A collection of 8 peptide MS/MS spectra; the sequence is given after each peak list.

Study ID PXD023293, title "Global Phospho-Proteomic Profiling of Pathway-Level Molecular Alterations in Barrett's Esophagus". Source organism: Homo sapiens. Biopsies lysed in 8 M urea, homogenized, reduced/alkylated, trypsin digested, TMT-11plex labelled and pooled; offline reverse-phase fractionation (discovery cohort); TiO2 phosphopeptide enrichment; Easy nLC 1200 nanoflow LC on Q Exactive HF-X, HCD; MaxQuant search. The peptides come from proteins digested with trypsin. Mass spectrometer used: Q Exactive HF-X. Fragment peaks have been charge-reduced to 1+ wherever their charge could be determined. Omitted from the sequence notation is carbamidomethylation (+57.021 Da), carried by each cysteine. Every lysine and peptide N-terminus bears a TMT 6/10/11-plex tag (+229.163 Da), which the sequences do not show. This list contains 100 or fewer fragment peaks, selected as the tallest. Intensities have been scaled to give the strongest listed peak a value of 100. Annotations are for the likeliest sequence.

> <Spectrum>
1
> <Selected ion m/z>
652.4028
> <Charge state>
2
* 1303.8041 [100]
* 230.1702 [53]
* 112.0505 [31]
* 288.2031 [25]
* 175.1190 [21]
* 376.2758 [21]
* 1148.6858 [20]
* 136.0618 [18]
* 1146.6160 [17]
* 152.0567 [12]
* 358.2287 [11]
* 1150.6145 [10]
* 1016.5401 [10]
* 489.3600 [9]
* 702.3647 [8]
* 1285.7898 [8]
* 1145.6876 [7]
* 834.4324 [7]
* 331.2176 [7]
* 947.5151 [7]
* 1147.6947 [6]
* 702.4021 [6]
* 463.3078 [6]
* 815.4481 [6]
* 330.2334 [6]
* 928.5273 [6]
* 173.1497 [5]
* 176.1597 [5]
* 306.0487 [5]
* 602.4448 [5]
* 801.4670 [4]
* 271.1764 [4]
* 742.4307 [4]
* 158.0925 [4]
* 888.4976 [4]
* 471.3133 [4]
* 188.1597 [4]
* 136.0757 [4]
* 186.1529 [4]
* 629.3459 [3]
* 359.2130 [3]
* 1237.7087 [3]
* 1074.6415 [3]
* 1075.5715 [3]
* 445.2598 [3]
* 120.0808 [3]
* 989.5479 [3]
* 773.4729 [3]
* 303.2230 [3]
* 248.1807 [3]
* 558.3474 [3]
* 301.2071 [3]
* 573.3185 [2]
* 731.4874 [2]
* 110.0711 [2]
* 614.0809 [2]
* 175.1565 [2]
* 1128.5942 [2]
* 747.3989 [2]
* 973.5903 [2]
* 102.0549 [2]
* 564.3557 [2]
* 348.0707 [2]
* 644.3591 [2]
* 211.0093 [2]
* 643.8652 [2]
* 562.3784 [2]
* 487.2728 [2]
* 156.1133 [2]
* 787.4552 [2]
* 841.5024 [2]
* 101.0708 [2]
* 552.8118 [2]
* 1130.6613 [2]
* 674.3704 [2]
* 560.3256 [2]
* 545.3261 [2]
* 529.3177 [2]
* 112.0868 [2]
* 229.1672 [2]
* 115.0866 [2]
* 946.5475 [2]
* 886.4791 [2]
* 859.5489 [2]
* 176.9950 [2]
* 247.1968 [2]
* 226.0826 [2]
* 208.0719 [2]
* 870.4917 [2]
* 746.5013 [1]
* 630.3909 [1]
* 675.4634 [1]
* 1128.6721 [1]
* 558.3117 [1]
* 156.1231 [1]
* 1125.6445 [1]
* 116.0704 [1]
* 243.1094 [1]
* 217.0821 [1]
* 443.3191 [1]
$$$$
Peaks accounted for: y1+ +K = 376.2758; y2+ +S = 463.3078; y3+ +V = 562.3784; y4+ +L = 675.4634; y5+ +A = 746.5013; b1+ +E = 359.2130; b2+ +Q = 487.2728; b3+ +A = 558.3117; b4+ +A = 629.3459; b5+ +L = 742.4307; b6+ +V = 841.5024; b7+ +S = 928.5273; a1+ = 331.2176; precursor+ = 1303.8041; Q immonium = 101.0708; E immonium = 102.0549; intact tag = 230.1702
Candidate peptides:
1. EQAALVSK 0.90
2. TNQEILK 0.05
The fragments do not clearly separate these candidates.

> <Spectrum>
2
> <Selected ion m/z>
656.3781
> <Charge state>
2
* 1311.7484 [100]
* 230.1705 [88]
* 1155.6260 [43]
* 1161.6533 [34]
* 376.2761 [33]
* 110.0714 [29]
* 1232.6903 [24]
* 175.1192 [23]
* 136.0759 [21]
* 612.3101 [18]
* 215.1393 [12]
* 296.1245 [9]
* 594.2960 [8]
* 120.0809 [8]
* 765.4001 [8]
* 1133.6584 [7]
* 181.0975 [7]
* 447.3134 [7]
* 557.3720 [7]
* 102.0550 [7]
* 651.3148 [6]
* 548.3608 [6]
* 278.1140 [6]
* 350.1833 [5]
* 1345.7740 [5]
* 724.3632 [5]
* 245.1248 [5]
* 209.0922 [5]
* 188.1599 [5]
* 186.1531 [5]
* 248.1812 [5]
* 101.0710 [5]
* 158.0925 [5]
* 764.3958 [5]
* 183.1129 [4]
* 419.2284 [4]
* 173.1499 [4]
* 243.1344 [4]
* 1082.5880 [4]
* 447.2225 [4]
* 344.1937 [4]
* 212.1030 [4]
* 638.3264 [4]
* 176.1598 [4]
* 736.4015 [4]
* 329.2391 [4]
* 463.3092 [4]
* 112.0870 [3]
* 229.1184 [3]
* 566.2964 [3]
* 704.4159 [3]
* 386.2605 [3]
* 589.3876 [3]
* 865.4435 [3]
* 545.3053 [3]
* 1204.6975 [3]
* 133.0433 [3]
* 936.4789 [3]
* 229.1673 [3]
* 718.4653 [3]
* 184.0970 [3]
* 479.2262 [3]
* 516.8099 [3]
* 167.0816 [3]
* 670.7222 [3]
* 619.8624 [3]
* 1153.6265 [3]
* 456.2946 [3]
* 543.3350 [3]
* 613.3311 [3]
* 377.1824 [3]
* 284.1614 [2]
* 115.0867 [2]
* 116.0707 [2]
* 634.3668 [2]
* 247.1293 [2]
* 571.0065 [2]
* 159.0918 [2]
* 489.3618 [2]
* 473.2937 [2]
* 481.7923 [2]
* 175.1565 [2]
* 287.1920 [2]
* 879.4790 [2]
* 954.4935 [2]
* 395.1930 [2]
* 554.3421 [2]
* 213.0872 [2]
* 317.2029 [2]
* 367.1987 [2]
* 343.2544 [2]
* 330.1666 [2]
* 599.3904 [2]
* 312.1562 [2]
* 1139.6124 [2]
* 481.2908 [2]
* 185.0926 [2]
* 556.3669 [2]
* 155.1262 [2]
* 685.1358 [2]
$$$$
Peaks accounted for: y1+ +K = 376.2761; y2+ +A = 447.3134; y3+ +T = 548.3608; y5+ +GL = 718.4653; b1+ +G = 287.1920; b2+ +C = 447.2225; b3+ +F = 594.2960; b4+ +G = 651.3148; b5+ +L = 764.3958; b6+ +T = 865.4435; b7+ +A = 936.4789; a2+ = 419.2284; a3+ = 566.2964; a5+ = 736.4015; precursor+ = 1311.7484; F immonium = 120.0809; C(cam) immonium = 133.0433; intact tag = 230.1705
Candidate peptides:
1. GCFGLTAK 0.90

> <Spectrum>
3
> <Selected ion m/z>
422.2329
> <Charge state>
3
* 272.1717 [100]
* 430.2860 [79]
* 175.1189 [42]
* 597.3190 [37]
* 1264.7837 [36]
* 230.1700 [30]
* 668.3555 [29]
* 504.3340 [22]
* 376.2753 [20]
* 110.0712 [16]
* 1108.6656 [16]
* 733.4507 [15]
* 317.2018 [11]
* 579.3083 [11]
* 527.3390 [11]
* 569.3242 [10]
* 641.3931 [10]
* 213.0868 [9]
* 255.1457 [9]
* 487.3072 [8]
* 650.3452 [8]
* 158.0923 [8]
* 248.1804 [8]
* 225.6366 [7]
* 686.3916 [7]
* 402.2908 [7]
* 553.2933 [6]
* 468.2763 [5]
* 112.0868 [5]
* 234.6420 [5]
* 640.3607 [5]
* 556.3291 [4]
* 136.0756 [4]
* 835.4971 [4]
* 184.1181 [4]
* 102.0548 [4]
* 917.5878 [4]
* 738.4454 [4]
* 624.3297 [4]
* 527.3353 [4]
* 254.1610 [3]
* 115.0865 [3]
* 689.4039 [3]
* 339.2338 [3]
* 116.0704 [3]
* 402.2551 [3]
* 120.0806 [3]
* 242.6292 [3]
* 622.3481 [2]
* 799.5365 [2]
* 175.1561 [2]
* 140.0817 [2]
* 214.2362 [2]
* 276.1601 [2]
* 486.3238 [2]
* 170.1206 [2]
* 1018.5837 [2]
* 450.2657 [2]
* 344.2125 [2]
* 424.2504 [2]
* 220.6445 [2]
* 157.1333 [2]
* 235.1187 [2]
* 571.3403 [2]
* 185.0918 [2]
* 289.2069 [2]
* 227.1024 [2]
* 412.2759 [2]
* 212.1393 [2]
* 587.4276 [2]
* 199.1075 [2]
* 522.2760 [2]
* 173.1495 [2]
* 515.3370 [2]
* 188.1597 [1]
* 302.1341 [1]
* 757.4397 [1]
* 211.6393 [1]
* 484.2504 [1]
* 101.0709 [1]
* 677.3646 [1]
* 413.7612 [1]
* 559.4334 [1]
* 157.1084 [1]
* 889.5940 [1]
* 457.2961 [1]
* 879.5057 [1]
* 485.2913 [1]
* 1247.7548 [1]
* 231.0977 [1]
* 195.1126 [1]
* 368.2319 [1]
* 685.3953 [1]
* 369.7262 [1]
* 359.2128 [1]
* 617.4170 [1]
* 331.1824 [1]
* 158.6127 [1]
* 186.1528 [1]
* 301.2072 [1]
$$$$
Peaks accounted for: y1+ +R = 175.1189; y2+ +P = 272.1717; y4+ +PD = 484.2504; y4++ = 242.6292; b1++ +H = 184.1181; b2+ +T = 468.2763; b2++ = 234.6420; b3+ +E = 597.3190; b4+ +A = 668.3555; y1-H2O+ = 157.1084; y1-NH3+ = 158.0923; y2-H2O+ = 254.1610; y2-NH3+ = 255.1457; b2-H2O+ = 450.2657; b2-H2O++ = 225.6366; b3-H2O+ = 579.3083; b4-H2O+ = 650.3452; a1+ = 339.2338; a3+ = 569.3242; a4+ = 640.3607; internal PD-CO = 185.0918; internal PD = 213.0868; internal TE = 231.0977; internal TEA = 302.1341; E immonium = 102.0548; H immonium = 110.0712; R-NH3 immonium = 112.0868; intact tag = 230.1700
Candidate peptides:
1. HTEAIPDPR 0.99

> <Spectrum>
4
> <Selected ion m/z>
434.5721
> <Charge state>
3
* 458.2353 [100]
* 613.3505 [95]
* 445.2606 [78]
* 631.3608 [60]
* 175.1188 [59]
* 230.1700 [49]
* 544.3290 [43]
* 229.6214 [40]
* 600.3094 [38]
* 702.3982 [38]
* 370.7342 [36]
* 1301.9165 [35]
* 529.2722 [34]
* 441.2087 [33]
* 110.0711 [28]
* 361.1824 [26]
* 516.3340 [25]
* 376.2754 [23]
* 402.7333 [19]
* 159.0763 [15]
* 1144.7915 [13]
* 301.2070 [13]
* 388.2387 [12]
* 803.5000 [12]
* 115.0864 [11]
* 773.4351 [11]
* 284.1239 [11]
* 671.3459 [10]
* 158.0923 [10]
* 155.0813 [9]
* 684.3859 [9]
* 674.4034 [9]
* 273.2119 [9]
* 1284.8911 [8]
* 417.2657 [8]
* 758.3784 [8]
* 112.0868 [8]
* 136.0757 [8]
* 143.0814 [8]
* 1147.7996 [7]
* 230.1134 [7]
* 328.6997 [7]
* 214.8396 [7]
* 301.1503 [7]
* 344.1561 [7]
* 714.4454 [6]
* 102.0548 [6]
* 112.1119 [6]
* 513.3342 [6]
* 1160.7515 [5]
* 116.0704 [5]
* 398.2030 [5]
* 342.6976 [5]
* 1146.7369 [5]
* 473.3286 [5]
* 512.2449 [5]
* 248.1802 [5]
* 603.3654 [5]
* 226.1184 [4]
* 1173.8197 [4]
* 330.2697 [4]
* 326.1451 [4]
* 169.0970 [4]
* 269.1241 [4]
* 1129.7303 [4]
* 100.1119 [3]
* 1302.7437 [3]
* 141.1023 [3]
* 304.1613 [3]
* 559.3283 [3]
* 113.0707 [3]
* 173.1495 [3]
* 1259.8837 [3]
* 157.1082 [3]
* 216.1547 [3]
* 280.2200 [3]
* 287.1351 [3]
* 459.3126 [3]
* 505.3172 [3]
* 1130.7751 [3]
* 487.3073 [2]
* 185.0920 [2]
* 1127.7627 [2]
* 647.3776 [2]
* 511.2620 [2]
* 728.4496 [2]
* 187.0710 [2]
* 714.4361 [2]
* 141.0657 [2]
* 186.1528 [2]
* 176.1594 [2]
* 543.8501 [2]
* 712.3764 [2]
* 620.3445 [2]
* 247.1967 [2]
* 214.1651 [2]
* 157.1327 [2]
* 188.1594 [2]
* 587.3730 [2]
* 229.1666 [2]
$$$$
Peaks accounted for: y1+ +R = 175.1188; y2+ +E = 304.1613; y3+ +G = 361.1824; y4+ +P = 458.2353; y4++ = 229.6214; y5+ +A = 529.2722; y6+ +A = 600.3094; y7+ +A = 671.3459; y8+ +S = 758.3784; b1+ +A = 301.2070; b2+ +S = 388.2387; b3+ +G = 445.2606; b4+ +V = 544.3290; b5+ +S = 631.3608; b6+ +A = 702.3982; b7+ +A = 773.4351; y1-H2O+ = 157.1082; y1-NH3+ = 158.0923; y2-NH3+ = 287.1351; y3-NH3+ = 344.1561; y4-NH3+ = 441.2087; y5-H2O+ = 511.2620; y5-NH3+ = 512.2449; b5-H2O+ = 613.3505; b6-H2O+ = 684.3859; a1+ = 273.2119; a3+ = 417.2657; a4+ = 516.3340; a5+ = 603.3654; a6+ = 674.4034; internal AA-CO = 115.0864; internal SA-H2O = 141.0657; internal AP-CO = 141.1023; internal AA = 143.0814; internal PG = 155.0813; internal SA = 159.0763; internal AP = 169.0970; internal GE = 187.0710; internal APG = 226.1184; internal SAA = 230.1134; internal PGE = 284.1239; internal SAAA = 301.1503; E immonium = 102.0548; R-NH3 immonium = 112.0868; intact tag = 230.1700
Candidate peptides:
1. ASGVSAAAPGER 0.99

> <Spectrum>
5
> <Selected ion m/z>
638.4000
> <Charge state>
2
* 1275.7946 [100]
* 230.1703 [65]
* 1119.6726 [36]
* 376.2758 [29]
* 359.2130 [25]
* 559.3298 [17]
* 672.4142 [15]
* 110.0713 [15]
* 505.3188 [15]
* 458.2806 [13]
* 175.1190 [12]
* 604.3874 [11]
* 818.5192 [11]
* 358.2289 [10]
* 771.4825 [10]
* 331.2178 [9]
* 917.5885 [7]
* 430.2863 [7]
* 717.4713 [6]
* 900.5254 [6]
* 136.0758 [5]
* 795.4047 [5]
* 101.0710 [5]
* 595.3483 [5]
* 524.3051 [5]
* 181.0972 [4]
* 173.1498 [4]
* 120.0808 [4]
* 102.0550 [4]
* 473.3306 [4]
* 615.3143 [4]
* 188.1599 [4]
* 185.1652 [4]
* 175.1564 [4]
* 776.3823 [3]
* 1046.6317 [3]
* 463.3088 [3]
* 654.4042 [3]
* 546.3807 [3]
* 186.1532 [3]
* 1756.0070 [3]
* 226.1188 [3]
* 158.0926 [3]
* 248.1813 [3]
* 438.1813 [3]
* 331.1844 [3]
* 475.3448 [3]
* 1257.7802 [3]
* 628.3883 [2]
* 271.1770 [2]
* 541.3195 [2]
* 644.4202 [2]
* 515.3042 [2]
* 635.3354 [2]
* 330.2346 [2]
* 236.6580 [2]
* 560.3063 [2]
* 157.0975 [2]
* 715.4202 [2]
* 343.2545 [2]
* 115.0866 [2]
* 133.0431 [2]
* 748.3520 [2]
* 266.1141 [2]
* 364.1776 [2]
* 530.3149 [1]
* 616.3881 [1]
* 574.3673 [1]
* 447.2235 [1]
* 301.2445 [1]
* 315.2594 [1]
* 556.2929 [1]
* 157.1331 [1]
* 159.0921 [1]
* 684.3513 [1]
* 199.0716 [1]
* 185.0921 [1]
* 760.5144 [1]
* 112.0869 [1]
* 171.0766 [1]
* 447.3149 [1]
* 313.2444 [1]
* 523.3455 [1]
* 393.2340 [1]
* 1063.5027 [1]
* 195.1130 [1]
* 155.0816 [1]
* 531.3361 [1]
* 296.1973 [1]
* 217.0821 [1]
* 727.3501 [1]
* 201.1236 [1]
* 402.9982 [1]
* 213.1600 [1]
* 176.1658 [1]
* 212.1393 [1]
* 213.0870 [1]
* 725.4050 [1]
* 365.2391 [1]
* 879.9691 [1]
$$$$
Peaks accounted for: y1+ +K = 376.2758; y2+ +E = 505.3188; y3+ +V = 604.3874; y4+ +I = 717.4713; y5+ +T = 818.5192; y6+ +V = 917.5885; b1+ +E = 359.2130; b2+ +V = 458.2806; b3+ +T = 559.3298; b4+ +I = 672.4142; b5+ +V = 771.4825; b6+ +E = 900.5254; b3-H2O+ = 541.3195; b4-H2O+ = 654.4042; a1+ = 331.2178; a2+ = 430.2863; a3+ = 531.3361; a4+ = 644.4202; precursor+ = 1275.7946; E immonium = 102.0550; intact tag = 230.1703
Candidate peptides:
1. EVTIVEK 0.99

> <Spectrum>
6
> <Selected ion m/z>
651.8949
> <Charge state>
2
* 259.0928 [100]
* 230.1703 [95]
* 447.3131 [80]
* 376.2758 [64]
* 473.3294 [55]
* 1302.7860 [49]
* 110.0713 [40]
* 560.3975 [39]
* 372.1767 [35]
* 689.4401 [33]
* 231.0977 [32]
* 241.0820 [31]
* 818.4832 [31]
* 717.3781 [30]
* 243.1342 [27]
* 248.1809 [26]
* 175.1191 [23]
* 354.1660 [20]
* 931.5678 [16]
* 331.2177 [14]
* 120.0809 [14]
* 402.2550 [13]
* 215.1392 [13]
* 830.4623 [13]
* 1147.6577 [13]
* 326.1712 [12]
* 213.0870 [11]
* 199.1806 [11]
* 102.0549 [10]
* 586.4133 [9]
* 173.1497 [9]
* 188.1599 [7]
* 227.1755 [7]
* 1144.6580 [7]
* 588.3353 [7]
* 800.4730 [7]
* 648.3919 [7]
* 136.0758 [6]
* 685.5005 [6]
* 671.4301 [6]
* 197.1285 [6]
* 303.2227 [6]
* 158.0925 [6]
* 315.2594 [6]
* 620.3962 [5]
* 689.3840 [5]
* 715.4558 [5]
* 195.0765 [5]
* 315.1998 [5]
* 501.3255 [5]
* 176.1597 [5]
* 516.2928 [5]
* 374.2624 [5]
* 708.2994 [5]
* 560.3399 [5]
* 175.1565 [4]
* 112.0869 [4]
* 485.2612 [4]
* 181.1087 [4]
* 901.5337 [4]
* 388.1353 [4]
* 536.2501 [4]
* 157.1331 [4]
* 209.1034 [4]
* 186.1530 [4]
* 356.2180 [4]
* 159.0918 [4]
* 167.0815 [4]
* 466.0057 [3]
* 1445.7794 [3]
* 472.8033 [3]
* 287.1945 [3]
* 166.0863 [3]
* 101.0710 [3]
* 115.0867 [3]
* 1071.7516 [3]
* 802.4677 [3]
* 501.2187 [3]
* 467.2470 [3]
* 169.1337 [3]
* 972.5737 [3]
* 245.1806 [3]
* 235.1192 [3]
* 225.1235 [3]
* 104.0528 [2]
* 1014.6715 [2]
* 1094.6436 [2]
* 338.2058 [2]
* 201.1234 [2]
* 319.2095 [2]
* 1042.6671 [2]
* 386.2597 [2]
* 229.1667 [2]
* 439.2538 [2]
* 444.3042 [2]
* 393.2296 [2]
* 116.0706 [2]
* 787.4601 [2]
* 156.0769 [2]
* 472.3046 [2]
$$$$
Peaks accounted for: y1+ +K = 376.2758; y2+ +P = 473.3294; y3+ +L = 586.4133; y4+ +E = 715.4558; y5+ +W = 901.5337; y6+ +A = 972.5737; b1+ +T = 331.2177; b2+ +A = 402.2550; b3+ +W = 588.3353; b4+ +E = 717.3781; b5+ +L = 830.4623; a1+ = 303.2227; a2+ = 374.2624; a3+ = 560.3399; a4+ = 689.3840; a5+ = 802.4677; precursor+ = 1302.7860; E immonium = 102.0549; W immonium = 159.0918; intact tag = 230.1703
Candidate peptides:
1. TAWELPK 0.99

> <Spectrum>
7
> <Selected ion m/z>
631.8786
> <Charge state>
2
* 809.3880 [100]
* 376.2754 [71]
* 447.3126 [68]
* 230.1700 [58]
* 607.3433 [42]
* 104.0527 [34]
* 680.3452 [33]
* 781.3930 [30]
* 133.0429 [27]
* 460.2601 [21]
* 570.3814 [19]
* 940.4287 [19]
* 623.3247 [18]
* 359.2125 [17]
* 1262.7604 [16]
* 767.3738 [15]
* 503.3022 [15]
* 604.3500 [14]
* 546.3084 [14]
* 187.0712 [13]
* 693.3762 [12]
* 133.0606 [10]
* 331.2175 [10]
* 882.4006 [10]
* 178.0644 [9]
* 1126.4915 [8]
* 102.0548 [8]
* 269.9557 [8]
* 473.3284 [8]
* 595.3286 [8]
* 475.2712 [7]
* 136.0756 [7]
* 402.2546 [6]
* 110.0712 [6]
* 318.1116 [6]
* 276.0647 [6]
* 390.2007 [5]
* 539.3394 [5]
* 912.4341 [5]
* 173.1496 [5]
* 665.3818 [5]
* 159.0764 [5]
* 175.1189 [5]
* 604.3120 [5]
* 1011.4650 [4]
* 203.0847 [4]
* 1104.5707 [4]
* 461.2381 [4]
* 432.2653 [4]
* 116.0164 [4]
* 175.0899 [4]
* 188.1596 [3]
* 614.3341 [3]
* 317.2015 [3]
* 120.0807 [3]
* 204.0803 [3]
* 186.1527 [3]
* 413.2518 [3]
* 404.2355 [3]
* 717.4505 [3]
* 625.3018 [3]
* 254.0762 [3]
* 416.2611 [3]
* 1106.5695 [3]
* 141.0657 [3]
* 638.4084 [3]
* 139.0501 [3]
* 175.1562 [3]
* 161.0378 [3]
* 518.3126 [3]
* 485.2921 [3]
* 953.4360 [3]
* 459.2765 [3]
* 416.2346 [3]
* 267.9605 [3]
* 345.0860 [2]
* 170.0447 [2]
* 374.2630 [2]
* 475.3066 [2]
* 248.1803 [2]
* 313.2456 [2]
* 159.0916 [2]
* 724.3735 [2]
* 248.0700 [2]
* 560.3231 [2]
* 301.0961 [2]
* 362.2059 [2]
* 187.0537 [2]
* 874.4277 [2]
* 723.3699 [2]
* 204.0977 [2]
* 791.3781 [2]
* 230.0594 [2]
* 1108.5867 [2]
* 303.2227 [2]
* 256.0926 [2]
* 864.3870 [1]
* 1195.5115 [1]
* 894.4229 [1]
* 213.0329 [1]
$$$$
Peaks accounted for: y1+ +K = 376.2754; y2+ +P = 473.3284; y3+ +P = 570.3814; y4+ +F = 717.4505; b1+ +S = 317.2015; b2+ +S = 404.2355; b3+ +A = 475.2712; b4+ +A = 546.3084; b5+ +F = 693.3762; a4+ = 518.3126; a5+ = 665.3818; F immonium = 120.0807; intact tag = 230.1700
Candidate peptides:
1. SSAAFPPK 0.99

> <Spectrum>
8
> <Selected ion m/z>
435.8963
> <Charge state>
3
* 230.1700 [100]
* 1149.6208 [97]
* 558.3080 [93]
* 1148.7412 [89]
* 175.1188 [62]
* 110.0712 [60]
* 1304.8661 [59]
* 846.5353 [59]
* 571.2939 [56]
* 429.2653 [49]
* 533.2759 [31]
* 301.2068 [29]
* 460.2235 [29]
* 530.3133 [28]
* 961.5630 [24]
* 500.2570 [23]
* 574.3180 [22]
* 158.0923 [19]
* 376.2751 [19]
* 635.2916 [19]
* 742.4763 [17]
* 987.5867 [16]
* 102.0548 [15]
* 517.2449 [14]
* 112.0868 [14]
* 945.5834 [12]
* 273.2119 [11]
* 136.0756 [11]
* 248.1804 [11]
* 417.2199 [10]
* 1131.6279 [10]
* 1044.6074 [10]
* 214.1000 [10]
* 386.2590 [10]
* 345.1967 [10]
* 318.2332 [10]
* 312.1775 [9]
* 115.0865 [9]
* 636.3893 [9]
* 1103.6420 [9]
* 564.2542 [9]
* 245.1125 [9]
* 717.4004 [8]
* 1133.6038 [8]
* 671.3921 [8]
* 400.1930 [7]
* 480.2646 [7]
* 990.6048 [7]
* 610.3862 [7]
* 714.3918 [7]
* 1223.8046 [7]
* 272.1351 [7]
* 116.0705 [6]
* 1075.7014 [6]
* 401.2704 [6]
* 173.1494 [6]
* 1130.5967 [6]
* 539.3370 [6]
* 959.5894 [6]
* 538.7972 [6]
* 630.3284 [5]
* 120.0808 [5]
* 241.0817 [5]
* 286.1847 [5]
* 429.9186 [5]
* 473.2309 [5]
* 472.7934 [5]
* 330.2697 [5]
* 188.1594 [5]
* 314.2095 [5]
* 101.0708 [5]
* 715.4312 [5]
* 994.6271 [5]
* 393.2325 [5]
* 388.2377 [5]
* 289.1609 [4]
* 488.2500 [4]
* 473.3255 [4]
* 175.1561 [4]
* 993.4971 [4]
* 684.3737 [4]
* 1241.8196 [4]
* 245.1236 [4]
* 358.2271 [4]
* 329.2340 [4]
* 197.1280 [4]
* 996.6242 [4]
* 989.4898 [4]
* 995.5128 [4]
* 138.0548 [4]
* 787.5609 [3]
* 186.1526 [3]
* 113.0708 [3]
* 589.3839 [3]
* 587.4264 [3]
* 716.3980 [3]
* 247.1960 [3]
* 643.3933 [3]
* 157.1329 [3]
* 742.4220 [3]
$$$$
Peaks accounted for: y1+ +R = 175.1188; y2+ +N = 289.1609; y3+ +Q = 417.2199; y4+ +M(ox) = 564.2542; y5+ +A = 635.2916; b1+ +A = 301.2068; b2+ +Q = 429.2653; b3+ +E = 558.3080; b4+ +I = 671.3921; b5+ +A = 742.4220; y1-NH3+ = 158.0923; y2-NH3+ = 272.1351; y3-NH3+ = 400.1930; y4-CH4SO+ = 500.2570; y5-CH4SO+ = 571.2939; y6-CH4SO+ = 684.3737; a1+ = 273.2119; a2+ = 401.2704; a3+ = 530.3133; a4+ = 643.3933; internal IAM(ox)Q = 460.2235; Q immonium = 101.0708; E immonium = 102.0548; R-NH3 immonium = 112.0868; intact tag = 230.1700
Candidate peptides:
1. AQEIAM(ox)QNR 0.99